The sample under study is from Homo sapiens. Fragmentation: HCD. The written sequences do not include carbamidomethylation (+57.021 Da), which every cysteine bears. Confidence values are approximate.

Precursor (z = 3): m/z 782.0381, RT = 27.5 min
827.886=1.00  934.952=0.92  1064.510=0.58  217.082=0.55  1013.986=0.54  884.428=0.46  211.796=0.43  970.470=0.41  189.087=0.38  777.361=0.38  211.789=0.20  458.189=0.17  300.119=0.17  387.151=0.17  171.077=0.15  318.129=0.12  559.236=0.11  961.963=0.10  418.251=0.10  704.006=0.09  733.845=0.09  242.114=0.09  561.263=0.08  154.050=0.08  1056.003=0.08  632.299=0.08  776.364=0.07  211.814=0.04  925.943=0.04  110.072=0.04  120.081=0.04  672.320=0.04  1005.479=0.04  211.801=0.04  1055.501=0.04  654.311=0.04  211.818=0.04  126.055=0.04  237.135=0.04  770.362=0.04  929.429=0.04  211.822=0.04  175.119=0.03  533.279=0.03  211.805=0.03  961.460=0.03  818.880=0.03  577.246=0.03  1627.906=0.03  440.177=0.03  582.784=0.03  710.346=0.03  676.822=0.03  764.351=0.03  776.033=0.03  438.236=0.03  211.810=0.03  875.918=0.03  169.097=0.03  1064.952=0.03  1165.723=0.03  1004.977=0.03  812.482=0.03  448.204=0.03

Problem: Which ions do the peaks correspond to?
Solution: 175.119 [y1] | 418.251 [y3] | 533.279 [y4] | 582.784 [y11²⁺] | 676.822 [y13²⁺] | 733.845 [y14²⁺] | 777.361 [y15²⁺] | 827.886 [y16²⁺] | 884.428 [y17²⁺] | 934.952 [y18²⁺] | 970.470 [y19²⁺] | 1013.986 [y20²⁺] | 1064.510 [y21²⁺] | 217.082 [b2] | 318.129 [b3] | 577.246 [b6] | 818.880 [y16-H2O²⁺] | 875.918 [y17-NH3²⁺] | 925.943 [y18-H2O²⁺] | 961.460 [y19-H2O²⁺] | 961.963 [y19-NH3²⁺] | 1004.977 [y20-H2O²⁺] | 1005.479 [y20-NH3²⁺] | 1055.501 [y21-H2O²⁺] | 1056.003 [y21-NH3²⁺] | 300.119 [b3-H2O] | 387.151 [b4-H2O] | 458.189 [b5-H2O] | 559.236 [b6-H2O] | 672.320 [b7-H2O] | 189.087 [a2] | 776.033 [precursor-H2O³⁺] | 776.364 [precursor-NH3³⁺]

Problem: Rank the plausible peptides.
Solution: SETSATLTSNSTTGTSIGDDSRR (0.99)

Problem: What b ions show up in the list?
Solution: b2, b3 and b6.

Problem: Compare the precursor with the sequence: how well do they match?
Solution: The calculated m/z is 782.0335, so the error is +5.9 ppm.